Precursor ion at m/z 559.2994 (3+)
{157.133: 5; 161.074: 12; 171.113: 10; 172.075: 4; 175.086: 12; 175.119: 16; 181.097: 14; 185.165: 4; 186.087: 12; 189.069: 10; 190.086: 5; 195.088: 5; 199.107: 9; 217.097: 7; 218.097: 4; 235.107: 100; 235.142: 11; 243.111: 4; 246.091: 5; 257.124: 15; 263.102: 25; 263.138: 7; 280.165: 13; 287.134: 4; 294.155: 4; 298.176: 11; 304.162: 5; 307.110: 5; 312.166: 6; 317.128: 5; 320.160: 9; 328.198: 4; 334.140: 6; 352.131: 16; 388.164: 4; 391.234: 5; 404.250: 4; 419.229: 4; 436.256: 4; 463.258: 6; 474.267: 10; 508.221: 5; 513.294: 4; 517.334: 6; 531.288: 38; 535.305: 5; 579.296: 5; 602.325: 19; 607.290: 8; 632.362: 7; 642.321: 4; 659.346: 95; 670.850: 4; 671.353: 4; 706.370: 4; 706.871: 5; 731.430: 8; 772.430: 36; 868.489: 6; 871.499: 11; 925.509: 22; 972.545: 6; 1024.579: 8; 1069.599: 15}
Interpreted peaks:
ion	m/z
y1 +R	175.12
y2 +E	304.16
y4 +GI	474.27
y5 +G	531.29
y6 +A	602.33
y7 +G	659.35
y8 +I	772.43
y9 +V	871.50
y9++	436.26
y10 +T	972.55
y11 +P	1069.60
y11++	535.31
b2 +GM	189.07
b3 +Y	352.13
b5 +VG	508.22
b6 +V	607.29
y2-NH3	287.13
y7-NH3	642.32
a2	161.07
a6	579.30
internal IG	171.11
internal PT-H2O	181.10
internal GAG	186.09
internal PT	199.11
internal YV-CO	235.14
internal YV	263.14
internal VPT-H2O	280.17
internal VPT	298.18
internal YVG	320.16
internal YVGV	419.23
Suggested sequence: GMYVGVPTVIGAGGIER [99%]
Calculated monoisotopic mass: 1674.8763 Da
Error: +0.0 ppm
Matched intensity: 57%
Taxon: Ruegeria pomeroyi
Measured neutral mass: 1674.876 Da
Likely co-fragmented peptide: DFAANMVGHVDLSGIK, 3+, precursor 558.62. Ions: b2 263.10, b3 334.14, y4 404.25, y5 517.33, y6 632.36, y7 731.43, y8 868.49, y9 925.51, y10 1024.58

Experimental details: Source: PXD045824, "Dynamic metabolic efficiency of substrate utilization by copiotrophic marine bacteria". The study covers Alteromonas macleodii and Ruegeria pomeroyi DSS-3. Sample details: strain: DSS-3; material: cells; medium: acetate. Digestion was done with trypsin. MS instrument: Orbitrap Fusion.